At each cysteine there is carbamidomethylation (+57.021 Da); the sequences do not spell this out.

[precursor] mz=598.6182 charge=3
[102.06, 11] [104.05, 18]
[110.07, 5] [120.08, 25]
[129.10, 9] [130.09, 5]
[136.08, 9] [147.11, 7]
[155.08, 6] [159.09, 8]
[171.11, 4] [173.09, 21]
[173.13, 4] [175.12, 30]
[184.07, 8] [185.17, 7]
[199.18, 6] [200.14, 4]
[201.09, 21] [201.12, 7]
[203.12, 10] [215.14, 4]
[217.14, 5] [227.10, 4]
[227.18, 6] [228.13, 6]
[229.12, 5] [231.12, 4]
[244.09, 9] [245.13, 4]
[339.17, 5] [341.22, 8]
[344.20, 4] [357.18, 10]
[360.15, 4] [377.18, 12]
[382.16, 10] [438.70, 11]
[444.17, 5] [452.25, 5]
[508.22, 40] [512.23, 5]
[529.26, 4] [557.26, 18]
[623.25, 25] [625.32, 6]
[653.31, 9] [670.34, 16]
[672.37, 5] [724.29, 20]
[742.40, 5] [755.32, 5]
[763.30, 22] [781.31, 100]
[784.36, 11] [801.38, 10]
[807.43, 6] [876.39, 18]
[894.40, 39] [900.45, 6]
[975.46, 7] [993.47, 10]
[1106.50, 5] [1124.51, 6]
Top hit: AEENLLMVLGTDMSDR (99%)
Modified residues: none
Formula: C73H124N20O28S2
Monoisotopic mass: 1792.8335 Da
Backbone bonds with an ion: 12 of 15
Protein: Conserved oligomeric Golgi complex subunit 4 (COG4, Q9H9E3)
Position in protein: 247-262
Observed mass: 1792.833 Da
Order not fixed by the main ion series: A1-E2, E3-N4, S14-D15
Peak annotations: 102.06 = Imm-E; 104.05 = Imm-M; 171.11 = int LG; 173.09 = a2; 175.12 = y1; 199.18 = int LL-CO; 200.14 = int NL-CO; 201.09 = b2; 203.12 = int MV-CO; 217.14 = int LM-CO; 227.18 = int LL; 228.13 = int NL; 231.12 = int MV; 244.09 = int EN; 245.13 = int LM; 339.17 = int ENL-H2O; 341.22 = int NLL; 344.20 = int LMV; 357.18 = int ENL; 360.15 = y3-NH3; 377.18 = y3; 382.16 = y7-H2O++; 438.70 = y8-H2O++; 444.17 = b4; 508.22 = y4; 529.26 = a5; 557.26 = b5; 623.25 = y5; 653.31 = b6-NH3; 670.34 = b6; 724.29 = y6; 763.30 = y7-H2O; 781.31 = y7; 784.36 = b7-NH3; 801.38 = b7; 876.39 = y8-H2O; 894.40 = y8; 900.45 = b8; 975.46 = y9-H2O; 993.47 = y9; 1106.50 = y10-H2O; 1124.51 = y10

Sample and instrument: Sample species: Homo sapiens. Sample conditions: material: bladder tissue; method: LC-MS/MS, Q Exactive HF. Digested with trypsin. Tandem mass spectra were obtained by HCD.